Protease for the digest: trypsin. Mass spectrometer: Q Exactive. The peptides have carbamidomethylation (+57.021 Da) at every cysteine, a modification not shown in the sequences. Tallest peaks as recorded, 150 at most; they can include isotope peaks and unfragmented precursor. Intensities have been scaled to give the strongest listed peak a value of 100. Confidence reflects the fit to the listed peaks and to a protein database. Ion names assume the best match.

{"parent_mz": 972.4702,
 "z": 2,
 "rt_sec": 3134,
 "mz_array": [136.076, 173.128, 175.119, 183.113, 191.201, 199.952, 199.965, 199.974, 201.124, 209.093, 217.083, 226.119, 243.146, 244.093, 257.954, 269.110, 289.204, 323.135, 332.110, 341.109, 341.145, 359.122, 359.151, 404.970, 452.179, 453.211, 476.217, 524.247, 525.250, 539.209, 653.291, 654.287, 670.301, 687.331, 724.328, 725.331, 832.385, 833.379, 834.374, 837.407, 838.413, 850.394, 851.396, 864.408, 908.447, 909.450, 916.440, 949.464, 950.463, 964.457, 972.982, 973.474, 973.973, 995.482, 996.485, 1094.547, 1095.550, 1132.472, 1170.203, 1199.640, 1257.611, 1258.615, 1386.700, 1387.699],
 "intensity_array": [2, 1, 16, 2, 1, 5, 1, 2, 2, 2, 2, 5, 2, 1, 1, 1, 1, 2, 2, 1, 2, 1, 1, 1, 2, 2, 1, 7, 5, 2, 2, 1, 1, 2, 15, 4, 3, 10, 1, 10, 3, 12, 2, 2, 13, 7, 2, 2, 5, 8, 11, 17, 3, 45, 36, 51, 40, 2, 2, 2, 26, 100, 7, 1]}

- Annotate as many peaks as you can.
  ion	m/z
y1	175.119
y3	453.211
y4	524.247
y5	653.291
y6	724.328
y7	837.407
y8	908.447
y9	995.482
y10	1094.547
y11	1257.611
b2	201.124
b6	687.331
b7	850.394
b8	949.464
b2-H2O	183.113
b6-NH3	670.301
b7-H2O	832.385
a2	173.128
internal-SE	217.083
internal-NK	243.146
internal-SED	332.110
internal-EDN-H2O	341.109
internal-EDN	359.122
imm Y	136.076
y4 13C	525.250
y6 13C	725.331
y7 13C	838.413
b7 13C	851.396
y8 13C	909.450
y9 13C	996.485
y10 13C	1095.550

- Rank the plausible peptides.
  LSEDNKYVSALAEAYDR
Match probability: 99%
Close rivals: none

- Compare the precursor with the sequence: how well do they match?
  Expected m/z 972.4709; deviation -0.7 ppm.